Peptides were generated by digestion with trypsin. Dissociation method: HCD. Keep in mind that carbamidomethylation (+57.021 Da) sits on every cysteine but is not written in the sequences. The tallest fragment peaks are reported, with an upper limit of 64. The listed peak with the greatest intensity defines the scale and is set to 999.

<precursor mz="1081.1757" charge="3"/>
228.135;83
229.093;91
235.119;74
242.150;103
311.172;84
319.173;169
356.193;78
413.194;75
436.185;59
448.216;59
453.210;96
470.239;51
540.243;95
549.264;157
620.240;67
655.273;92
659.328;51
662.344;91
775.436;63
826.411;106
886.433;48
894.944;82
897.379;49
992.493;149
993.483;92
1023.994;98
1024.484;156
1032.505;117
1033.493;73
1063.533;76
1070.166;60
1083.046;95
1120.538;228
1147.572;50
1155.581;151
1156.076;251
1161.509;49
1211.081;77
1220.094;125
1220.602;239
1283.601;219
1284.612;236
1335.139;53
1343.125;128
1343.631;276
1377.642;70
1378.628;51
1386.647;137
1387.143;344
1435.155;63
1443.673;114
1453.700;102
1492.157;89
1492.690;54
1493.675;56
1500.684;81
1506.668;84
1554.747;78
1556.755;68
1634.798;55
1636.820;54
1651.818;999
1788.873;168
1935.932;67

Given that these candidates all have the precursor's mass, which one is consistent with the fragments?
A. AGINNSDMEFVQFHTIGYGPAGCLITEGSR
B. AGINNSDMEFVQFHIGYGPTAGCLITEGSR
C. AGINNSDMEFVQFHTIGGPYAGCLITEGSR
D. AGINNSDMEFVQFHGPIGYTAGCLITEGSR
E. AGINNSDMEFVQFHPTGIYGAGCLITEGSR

E = AGINNSDMEFVQFHPTGIYGAGCLITEGSR. The b and y ion matches total 22 for A, 22 for B, 22 for C, 22 for D and 26 for E.

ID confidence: 0.99
Peak identities:
  319.173 y3
  448.216 y4
  549.264 y5
  662.344 y6
  775.436 y7
  992.493 y9
  1063.533 y10
  1120.538 y11
  1283.601 y12
  1453.700 y14
  1554.747 y15
  1651.818 y16
  826.411 y16^2
  1788.873 y17
  894.944 y17^2
  1935.932 y18
  1032.505 y19^2
  1155.581 y21^2
  1220.094 y22^2
  1343.125 y24^2
  1386.647 y25^2
  1443.673 y26^2
  1500.684 y27^2
  242.150 b3
  356.193 b4
  470.239 b5
  1634.798 y16-17
  886.433 y17-17^2
  1023.994 y19-17^2
  1211.081 y22-18^2
  1377.642 y25-18^2
  1435.155 y26-17^2
  1492.157 y27-17^2
  453.210 b5-17
  540.243 b6-17
  655.273 b7-17
  1161.509 b11-17
  228.135 internal IN
  229.093 internal NN
  235.119 internal HP
  413.194 internal QFH
  1156.076 y21^2+i
  1220.602 y22^2+i
  1284.612 y12+i
  1343.631 y24^2+i
  1387.143 y25^2+i